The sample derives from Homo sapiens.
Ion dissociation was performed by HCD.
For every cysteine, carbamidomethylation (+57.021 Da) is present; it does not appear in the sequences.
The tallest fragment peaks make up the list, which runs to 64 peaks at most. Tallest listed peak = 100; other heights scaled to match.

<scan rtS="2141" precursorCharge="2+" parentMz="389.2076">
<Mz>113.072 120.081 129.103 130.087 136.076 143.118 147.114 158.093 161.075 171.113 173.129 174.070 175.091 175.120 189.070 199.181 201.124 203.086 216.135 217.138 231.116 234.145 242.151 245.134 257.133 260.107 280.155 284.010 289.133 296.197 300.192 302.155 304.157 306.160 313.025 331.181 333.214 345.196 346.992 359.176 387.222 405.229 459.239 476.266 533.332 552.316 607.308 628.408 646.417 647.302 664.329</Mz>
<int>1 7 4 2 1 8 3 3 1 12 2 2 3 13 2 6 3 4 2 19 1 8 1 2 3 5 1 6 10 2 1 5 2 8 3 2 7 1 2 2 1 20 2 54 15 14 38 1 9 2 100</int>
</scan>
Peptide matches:
* LGMAVMR	0.90
Modifications: none
Elemental formula: C32H60N10O8S2
Observed mass: 776.401 Da
Identified fragments: 664.33 is y6, 476.27 is y4, 607.31 is y5, 405.23 is y3, 175.12 is y1, 171.11 is b2, 289.13 is y2-NH3, 306.16 is y2, 143.12 is a2, 302.16 is b3, 260.11 is int(GMA), 203.09 is int(MA), 158.09 is y1-NH3, 175.09 is int(MA-CO), 359.18 is int(GMAV), 647.30 is y6-NH3, 189.07 is int(GM), 304.16 is y5 2+, 459.24 is y4-NH3, 161.08 is int(GM-CO), 387.22 is y3-H2O, 231.12 is int(VM)